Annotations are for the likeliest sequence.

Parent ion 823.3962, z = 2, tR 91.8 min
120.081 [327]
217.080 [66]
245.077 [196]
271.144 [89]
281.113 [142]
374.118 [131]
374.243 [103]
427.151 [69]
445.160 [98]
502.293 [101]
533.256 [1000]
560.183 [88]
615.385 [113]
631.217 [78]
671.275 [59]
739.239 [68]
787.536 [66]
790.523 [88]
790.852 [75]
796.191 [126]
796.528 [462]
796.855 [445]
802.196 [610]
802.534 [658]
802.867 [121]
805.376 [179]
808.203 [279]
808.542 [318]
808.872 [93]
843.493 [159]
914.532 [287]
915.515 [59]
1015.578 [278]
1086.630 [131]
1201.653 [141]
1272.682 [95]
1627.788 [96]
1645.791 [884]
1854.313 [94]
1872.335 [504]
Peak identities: 217.08 is a2, 245.08 is b2, 374.12 is b3, 374.24 is y3, 427.15 is b4-H2O, 445.16 is b4, 502.29 is y4, 560.18 is b5, 615.39 is y5, 631.22 is b6, 843.49 is y7, 914.53 is y8, 1015.58 is y9, 1086.63 is y10, 1201.65 is y11, 1272.68 is y12, 1645.79 is parent
Candidate sequences:
1. DEEADATADLLQNLK - 99%
Molecular formula: C68H112N18O29; Calculated mass: 1644.7843 Da; Mass error: -3.9 ppm; Intensity explained: 34%; Cleavages seen: 10 of 14; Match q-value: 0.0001; Neutral mass: 1644.778 Da; Order taken from the database: D1-E2, D9-L10, N13-K15

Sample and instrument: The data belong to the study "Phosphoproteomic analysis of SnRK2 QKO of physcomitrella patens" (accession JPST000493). Recorded for this sample: organism: Physcomitrella patens. Enzymatic digestion was performed using trypsin. Recorded on TripleTOF 5600.